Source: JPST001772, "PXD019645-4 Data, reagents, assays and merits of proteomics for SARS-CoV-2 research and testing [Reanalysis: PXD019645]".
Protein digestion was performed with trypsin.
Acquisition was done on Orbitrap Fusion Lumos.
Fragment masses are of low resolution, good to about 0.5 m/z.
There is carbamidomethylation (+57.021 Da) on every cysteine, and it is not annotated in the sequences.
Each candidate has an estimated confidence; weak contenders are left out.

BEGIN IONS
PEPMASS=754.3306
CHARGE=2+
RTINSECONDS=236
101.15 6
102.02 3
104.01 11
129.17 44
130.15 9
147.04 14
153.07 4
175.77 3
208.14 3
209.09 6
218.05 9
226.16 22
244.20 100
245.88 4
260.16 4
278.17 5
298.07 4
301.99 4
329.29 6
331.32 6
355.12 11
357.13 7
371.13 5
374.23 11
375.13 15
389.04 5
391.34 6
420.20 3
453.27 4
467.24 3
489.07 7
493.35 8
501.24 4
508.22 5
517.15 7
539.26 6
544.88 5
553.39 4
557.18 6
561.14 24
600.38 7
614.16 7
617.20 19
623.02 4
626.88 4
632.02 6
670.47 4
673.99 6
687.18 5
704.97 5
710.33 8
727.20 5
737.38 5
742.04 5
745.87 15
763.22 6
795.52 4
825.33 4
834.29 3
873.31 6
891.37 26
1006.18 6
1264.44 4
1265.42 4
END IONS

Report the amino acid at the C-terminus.
Lysine, symbol K.

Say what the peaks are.
147.04 y1
244.20 y2
375.13 y3
561.14 y5
763.22 y7
834.29 y8
891.37 y9
1265.42 y12
374.23 b3
617.20 b5
1264.44 b12
129.17 y1-H2O
873.31 y9-H2O
727.20 b7-H2O
101.15 a1
226.16 y2-H2O or b2-NH3
104.01 M immonium

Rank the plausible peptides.
KNMQDGASDGEMPK
Probability: 0.99

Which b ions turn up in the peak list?
b3, b5 and b12.

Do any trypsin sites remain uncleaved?
The missed-cleavage count is 1, with no cut after K1.